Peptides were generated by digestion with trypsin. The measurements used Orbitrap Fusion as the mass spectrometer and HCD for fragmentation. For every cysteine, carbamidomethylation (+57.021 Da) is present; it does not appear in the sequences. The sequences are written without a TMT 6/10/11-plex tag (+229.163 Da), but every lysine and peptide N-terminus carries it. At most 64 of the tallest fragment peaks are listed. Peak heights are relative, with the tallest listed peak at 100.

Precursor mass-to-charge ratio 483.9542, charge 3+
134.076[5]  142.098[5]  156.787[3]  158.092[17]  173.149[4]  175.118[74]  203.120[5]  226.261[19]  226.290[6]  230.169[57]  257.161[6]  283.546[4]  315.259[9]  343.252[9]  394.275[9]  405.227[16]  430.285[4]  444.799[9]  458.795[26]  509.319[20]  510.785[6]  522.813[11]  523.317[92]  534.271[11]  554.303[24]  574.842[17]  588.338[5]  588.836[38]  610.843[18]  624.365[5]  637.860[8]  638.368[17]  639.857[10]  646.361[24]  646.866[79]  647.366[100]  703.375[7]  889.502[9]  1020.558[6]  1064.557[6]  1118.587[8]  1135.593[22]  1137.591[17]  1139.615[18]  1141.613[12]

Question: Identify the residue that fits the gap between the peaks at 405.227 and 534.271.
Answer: A difference of 129.044 is observed; it matches glutamate (E), residue mass 129.043.

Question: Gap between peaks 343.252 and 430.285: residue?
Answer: The interval measures 87.033 and matches serine (S), residue mass 87.032.

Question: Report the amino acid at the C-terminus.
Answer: Arginine [R].

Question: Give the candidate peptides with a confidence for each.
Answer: ISKEEMVR (99%)

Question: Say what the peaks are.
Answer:
* 158.092 = y1-NH3+
* 175.118 = y1+
* 203.120 = y3++
* 230.169 = whole tag
* 257.161 = y2-NH3+
* 315.259 = a1+
* 343.252 = b1+
* 394.275 = b3++
* 405.227 = y3+
* 430.285 = b2+
* 458.795 = b4++
* 510.785 = y6++
* 523.317 = b5++
* 534.271 = y4+
* 554.303 = y7++
* 588.836 = b6++
* 638.368 = b7++
* 703.375 = internal SKEE
* 1020.558 = y6+

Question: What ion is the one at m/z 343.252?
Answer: The ion b1+ accounts for m/z 343.252: the first residue (I), charge 1+.

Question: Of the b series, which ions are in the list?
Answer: b1, b2, b3, b4, b5, b6 and b7.

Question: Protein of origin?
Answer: Sister chromatid cohesion protein PDS5 homolog B (PDS5B, Q9NTI5), residues 26 to 33.